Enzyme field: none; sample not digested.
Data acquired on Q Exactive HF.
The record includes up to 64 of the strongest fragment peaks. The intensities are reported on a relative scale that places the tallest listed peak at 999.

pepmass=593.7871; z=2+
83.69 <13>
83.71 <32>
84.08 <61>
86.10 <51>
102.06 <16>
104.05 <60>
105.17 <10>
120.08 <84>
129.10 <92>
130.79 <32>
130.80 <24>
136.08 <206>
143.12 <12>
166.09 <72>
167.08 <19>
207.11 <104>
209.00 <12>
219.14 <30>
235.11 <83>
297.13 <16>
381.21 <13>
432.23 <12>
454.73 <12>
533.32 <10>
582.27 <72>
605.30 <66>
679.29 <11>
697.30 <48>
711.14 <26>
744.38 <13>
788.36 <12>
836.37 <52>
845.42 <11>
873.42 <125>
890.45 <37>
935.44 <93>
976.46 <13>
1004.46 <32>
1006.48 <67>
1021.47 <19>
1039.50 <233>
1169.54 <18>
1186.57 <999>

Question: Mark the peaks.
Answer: 166.09 y1 +F, 297.13 y2 +M, 582.27 y4 +RE, 697.30 y5 +D, 235.11 b2 +YA, 605.30 b5 +VRD, 381.21 b6 2+ +R, 890.45 b7 +E, 679.29 y5-H2O, 836.37 y6-NH3, 935.44 y7-NH3, 1006.48 y8-NH3, 744.38 b6-NH3, 873.42 b7-NH3, 1004.46 b8-NH3, 207.11 a2, 1186.57 p, 102.06 Imm-E, 104.05 Imm-M, 120.08 Imm-F, 136.08 Imm-Y

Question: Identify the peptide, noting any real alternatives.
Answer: YAVRDREMF - high, 99%

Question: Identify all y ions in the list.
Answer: y1, y2, y4 and y5.

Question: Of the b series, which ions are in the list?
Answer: b2, b5, b6 and b7.

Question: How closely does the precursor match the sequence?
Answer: Using the theoretical m/z of 593.7873, one obtains an error of -0.4 ppm.